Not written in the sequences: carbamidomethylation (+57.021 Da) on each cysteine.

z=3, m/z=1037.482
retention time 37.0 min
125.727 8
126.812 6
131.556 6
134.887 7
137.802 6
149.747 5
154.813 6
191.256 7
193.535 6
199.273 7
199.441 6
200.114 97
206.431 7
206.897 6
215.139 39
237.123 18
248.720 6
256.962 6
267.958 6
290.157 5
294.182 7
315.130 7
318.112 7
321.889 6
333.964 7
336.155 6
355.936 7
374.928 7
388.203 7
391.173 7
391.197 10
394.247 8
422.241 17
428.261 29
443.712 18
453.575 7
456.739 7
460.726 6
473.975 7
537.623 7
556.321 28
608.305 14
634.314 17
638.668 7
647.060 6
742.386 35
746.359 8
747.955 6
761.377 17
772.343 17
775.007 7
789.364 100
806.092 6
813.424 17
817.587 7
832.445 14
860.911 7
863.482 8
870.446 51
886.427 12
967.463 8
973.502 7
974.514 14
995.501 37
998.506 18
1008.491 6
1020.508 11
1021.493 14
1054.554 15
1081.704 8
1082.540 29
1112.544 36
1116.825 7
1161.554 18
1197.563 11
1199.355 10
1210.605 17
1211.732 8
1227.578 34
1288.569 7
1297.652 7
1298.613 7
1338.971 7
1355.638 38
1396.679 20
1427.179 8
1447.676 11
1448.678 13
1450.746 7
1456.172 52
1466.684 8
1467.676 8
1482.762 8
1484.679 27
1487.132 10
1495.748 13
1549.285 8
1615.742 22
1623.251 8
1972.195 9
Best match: (+43.01)-RPQYSNPPVQGEVMEGADNQGAGEQGRPV
Confidence in the match: confident
Modifications: carbamylation on the N-terminus; Molecular formula: C128H200N42O47S; Matched intensity: 64%; Bonds covered: 20 of 28; From protein: Y-box-binding protein 1 (YBX1, P67809); Position in protein: 205-233; Protein's organism: Homo sapiens; Neutral mass: 3109.424 Da
Peaks accounted for: 200.114 is b1, 215.139 is y2, 294.182 is int(PPV), 315.130 is int(QGE), 318.112 is int(MEG), 422.241 is int(PPVQ), 428.261 is y4, 443.712 is b7++, 556.321 is y5, 608.305 is int(PPVQGE), 634.314 is b11++, 742.386 is y7, 761.377 is a6, 772.343 is b6-NH3, 789.364 is b6, 813.424 is y8, 870.446 is y9, 886.427 is b7, 998.506 is y10, 1054.554 is a9, 1082.540 is b9, 1112.544 is y11, 1161.554 is y23++, 1210.605 is b10, 1227.578 is y12, 1298.613 is y13, 1355.638 is y14, 1396.679 is b12, 1447.676 is y28-NH3++, 1448.678 is b27++, 1456.172 is y28++, 1466.684 is y15-H2O, 1467.676 is y15-H2O M+1, 1484.679 is y15, 1495.748 is b13, 1615.742 is y16

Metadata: The sample derives from Homo sapiens. The sample: clinical group: histologically normal; time: adult; material: monocytes; extract: basic reversed-phase peptide fractionation; method: basic reversed-phase fractionation, LTQ Orbitrap Elite; fraction: 27. The method of fragmentation was HCD.